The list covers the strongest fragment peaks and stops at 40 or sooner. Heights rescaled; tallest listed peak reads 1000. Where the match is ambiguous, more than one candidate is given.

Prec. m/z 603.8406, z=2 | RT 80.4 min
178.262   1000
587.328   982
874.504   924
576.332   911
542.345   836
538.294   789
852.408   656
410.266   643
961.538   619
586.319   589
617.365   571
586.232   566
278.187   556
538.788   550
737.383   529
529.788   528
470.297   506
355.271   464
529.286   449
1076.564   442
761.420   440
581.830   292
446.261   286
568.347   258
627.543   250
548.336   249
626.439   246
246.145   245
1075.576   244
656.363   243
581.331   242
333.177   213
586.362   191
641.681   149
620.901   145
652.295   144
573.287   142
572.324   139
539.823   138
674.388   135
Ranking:
1. KLLDFGSLSNL: confident, 99%
Molecular formula: C55H91N13O17; Precursor error: +0.9 ppm; Intensity explained: 44%; Cleavages seen: 8 of 10; Taxon: Homo sapiens; Precursor neutral mass: 1205.667 Da; Stretches of unproven order: K1-L3
Annotation: 246.145 = y_2, 333.177 = y_3, 355.271 = b_3, 446.261 = y_4, 470.297 = b_4, 529.286 = b_10-H2O^2, 529.788 = b_10-H2O^2 M+1, 538.294 = b_10^2, 573.287 = y_6-NH3, 617.365 = b_5, 674.388 = b_6, 737.383 = y_7, 761.420 = b_7, 852.408 = y_8, 874.504 = b_8, 961.538 = b_9, 1075.576 = b_10

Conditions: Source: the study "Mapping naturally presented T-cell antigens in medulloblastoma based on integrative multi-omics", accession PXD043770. Sample from Homo sapiens. Sample conditions: material: brain tumor tissue; clinical group: medulloblastoma; extract: HLA class I immunoprecipitation (W6/32). No protease step here; the peptides were measured undigested. Fragmentation by CID; spectra measured on Orbitrap Fusion Lumos.